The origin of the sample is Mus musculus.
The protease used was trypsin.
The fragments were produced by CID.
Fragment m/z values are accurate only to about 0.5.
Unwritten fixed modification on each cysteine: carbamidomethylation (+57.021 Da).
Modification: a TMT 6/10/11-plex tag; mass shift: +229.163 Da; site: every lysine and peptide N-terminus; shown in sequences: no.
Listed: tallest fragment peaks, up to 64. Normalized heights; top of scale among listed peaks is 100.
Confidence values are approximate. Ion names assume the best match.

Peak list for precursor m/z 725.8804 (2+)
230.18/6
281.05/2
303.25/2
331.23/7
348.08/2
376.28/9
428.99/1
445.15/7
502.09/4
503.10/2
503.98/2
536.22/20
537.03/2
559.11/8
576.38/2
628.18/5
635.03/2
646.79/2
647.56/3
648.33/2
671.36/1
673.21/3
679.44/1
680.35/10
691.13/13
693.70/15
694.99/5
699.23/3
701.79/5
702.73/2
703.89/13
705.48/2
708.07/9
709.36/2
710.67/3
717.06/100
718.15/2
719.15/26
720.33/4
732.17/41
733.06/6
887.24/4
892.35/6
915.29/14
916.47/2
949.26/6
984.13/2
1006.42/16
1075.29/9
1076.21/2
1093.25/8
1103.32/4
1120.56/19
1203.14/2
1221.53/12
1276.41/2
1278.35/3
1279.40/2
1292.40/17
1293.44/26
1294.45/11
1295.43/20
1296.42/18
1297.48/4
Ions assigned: y1+ at 376.28, y2+ at 536.22, y4+ at 732.17, y5+ at 892.35, y6+ at 949.26, y7+ at 1006.42, y8+ at 1120.56, b1+ at 331.23, b2+ at 445.15, b3+ at 502.09, b4+ at 559.11, b5+ at 719.15, b7+ at 915.29, b8+ at 1075.29, y8-NH3+ at 1103.32, precursor-H2O++ at 717.06, b3+ 13C at 503.10, y2+ 13C at 537.03, b5+ 13C at 720.33, y4+ 13C at 733.06, b7+ 13C at 916.47, b8+ 13C at 1076.21
Proposed peptide: TNGGCPVCK, confident
Modified residues: only the fixed ones; Elemental formula: C54[13C]8H105N15[15N]2O18S2; Calculated mass: 1449.7474 Da; Error: -0.8 ppm; Order not fixed by the main ion series: P6-V7